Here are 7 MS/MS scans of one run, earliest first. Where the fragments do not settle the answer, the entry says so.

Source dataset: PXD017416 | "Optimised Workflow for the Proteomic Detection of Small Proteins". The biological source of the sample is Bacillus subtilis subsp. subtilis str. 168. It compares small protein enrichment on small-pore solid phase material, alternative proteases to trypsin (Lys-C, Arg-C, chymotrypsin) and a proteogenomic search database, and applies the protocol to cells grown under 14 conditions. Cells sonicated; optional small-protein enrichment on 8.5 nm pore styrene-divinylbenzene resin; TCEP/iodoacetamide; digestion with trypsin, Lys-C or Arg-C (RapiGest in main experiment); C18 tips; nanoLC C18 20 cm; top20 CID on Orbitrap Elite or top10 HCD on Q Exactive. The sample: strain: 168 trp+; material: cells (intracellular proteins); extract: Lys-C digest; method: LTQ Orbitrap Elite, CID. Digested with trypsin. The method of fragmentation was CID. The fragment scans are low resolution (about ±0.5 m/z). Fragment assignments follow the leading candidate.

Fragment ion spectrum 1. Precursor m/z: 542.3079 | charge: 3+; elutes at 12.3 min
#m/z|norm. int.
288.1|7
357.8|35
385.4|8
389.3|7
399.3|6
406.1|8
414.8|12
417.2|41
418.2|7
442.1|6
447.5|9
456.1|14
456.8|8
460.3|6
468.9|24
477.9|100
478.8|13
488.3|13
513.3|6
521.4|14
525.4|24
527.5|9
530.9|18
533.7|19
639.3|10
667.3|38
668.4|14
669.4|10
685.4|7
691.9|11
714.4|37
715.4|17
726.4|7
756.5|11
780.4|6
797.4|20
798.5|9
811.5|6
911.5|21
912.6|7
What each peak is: 389.3 y3 +GK[Carbamidomethyl]K, 488.3 y4 +V, 714.4 y6 +PE, 357.8 y6 2+, 414.8 y7 2+ +N, 756.5 y15 2+, 726.4 b8, 797.4 b9 +A, 399.3 b9 2+, 911.5 b10 +N, 456.1 b10 2+, 811.5 y7-NH3, 533.7 y11-H2O 2+, 780.4 b9-NH3, 447.5 b10-H2O 2+, 715.4 y6 isotope, 798.5 b9 isotope, 912.6 b10 isotope
Shortlist:
1. LTRGLGAGANPEVGK[Carbamidomethyl]K: 35%

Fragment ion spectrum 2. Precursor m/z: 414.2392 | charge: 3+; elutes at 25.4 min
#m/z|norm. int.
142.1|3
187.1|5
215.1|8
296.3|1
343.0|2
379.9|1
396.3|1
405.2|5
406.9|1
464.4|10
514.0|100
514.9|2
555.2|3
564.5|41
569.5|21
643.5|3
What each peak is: 464.4 y8 2+, 514.0 y9 2+ +V, 564.5 y10 2+ +T, 555.2 y10-H2O 2+, 187.1 a2
Shortlist:
1. ITVDRPDVIGR: 90%

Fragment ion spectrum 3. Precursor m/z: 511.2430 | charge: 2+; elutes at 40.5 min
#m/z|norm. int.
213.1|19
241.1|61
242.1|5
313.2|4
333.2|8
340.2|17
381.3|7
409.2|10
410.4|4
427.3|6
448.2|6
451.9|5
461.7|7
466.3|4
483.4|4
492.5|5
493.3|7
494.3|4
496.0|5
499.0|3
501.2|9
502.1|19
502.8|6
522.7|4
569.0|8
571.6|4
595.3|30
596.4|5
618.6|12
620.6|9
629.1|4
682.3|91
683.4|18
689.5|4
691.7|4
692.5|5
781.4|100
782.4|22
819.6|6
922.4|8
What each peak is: none
Shortlist: no confident match

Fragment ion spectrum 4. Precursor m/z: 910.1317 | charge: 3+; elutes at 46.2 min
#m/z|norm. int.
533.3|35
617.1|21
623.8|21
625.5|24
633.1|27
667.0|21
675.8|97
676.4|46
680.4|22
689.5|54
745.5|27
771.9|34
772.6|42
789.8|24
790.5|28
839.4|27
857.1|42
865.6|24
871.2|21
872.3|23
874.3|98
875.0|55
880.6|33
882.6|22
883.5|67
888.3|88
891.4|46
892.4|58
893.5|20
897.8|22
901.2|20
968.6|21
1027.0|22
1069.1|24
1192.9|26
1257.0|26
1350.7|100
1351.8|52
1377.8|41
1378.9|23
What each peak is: 676.4 y7, 839.4 y8 +Y, 968.6 y9 +E, 1350.7 y13, 675.8 y13 2+, 633.1 b12 2+, 1377.8 b13 +I, 689.5 b13 2+, 880.6 b17 2+, 1027.0 b19 2+ +EY, 667.0 y13-H2O 2+, 892.4 b9-H2O, 680.4 b13-H2O 2+, 625.5 a6, 893.5 b9-H2O isotope, 1351.8 y13 isotope, 1378.9 b13 isotope
Shortlist:
1. SEVLHSGISIIQIPEGVEYGEGNTAK with an M+1 precursor: 60%

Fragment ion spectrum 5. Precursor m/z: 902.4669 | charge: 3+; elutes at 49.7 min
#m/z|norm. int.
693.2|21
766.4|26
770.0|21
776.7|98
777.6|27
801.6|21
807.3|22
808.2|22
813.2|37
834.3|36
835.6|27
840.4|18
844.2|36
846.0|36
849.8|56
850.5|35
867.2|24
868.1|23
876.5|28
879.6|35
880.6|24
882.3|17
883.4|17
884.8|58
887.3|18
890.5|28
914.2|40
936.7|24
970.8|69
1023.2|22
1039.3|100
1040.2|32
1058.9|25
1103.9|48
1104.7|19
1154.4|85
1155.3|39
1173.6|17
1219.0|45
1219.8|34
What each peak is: 834.3 y7, 776.7 y13 2+, 914.2 y15 2+ +C[Carbamidomethyl]D, 970.8 y16 2+ +I, 693.2 y17 3+ +H, 1103.9 y18 2+ +E, 770.0 y19 3+ +T, 1219.0 y20 2+ +E, 846.0 y21 3+ +V, 766.4 b7, 936.7 b16 2+, 1039.3 y17 2+ or b9, 1154.4 b10 or y19 2+
Shortlist:
1. GLVETEHIC[Carbamidomethyl]DITSRFIVNPVSYR: 35%

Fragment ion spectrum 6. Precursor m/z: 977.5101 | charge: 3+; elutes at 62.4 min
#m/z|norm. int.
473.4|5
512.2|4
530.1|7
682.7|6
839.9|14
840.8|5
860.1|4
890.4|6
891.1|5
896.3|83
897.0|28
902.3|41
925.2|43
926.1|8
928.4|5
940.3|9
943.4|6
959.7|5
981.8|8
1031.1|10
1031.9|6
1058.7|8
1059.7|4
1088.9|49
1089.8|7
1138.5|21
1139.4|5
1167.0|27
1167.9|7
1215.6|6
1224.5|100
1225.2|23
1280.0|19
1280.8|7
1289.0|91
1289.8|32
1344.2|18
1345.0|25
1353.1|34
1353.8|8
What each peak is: 473.4 y4, 1058.7 y9, 839.9 y15 2+, 896.3 y16 2+ +I, 925.2 y17 2+ +G, 981.8 y18 2+ +I, 1031.1 y19 2+ +V, 1088.9 y20 2+ +D, 1138.5 y21 2+ +V, 1167.0 y22 2+ +G, 1224.5 y23 2+ +N[Deamidated], 1289.0 y24 2+ +E, 1353.1 y25 2+ +Q, 902.3 y25 3+, 940.3 y26 3+ +L, 943.4 y8-H2O, 1280.0 y24-H2O 2+ or y24-NH3 2+, 1059.7 y9 isotope
Shortlist:
1. LLQEN[Deamidated]GVDVIGISEVTGFPEIMDGRLK: 35%

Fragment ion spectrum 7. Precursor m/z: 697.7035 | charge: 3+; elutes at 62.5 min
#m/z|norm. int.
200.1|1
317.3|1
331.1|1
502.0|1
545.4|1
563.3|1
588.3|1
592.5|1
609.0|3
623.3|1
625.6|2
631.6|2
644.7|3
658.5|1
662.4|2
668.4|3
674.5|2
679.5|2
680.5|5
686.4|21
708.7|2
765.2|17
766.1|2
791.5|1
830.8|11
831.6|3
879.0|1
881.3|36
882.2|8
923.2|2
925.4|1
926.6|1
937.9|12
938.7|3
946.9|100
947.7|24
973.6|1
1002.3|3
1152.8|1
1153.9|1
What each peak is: 609.0 y10 2+, 644.7 y11 2+ +A, 708.7 y12 2+ +Q, 765.2 y13 2+ +I, 830.8 y14 2+ +M, 881.3 y15 2+ +T, 946.9 y16 2+ +M, 937.9 y16-H2O 2+ or y16-NH3 2+
Shortlist:
1. AQMTMIQAITDALRTE[Carbamidomethyl]LK: 20%
2. AQMTMIQAITD[Carbamidomethyl]ALRTELK: 15%
Same sequence; the site is what is uncertain.